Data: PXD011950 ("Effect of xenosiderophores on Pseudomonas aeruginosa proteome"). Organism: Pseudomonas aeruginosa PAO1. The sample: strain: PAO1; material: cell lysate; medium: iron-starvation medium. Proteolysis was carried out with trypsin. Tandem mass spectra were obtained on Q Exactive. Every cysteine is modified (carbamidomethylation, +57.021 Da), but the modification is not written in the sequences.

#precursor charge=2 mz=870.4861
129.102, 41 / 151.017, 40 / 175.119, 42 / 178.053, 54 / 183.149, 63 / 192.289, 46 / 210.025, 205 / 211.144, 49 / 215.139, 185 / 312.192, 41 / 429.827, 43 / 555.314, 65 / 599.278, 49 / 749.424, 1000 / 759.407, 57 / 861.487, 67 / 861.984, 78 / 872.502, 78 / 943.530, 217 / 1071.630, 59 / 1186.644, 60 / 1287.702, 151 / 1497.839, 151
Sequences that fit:
- EIPLTDKALQTVAQGR (prob. 99%)
Modifications: none; Share of listed intensity explained: 83%; Bond coverage: 9 of 15; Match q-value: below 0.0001; Protein match: Phospho-2-dehydro-3-deoxyheptonate aldolase (PA1750, Q9I2Y7); Protein positions: 26-41; Organism: Pseudomonas aeruginosa; Measured neutral mass: 1738.958 Da; Residues the ladder does not order: E1-I2, P3-L4, T11-G15
Ion assignments: {"749.424": "y14²⁺", "943.530": "y9", "215.139": "a2", "1497.839": "y14", "1287.702": "y12", "872.502": "y8", "861.984": "precursor-H2O²⁺ M+1", "861.487": "precursor-H2O²⁺", "555.314": "b10²⁺", "183.149": "int. IP-CO", "1186.644": "y11", "1071.630": "y10", "759.407": "y7", "211.144": "int. IP", "175.119": "y1", "312.192": "a3"}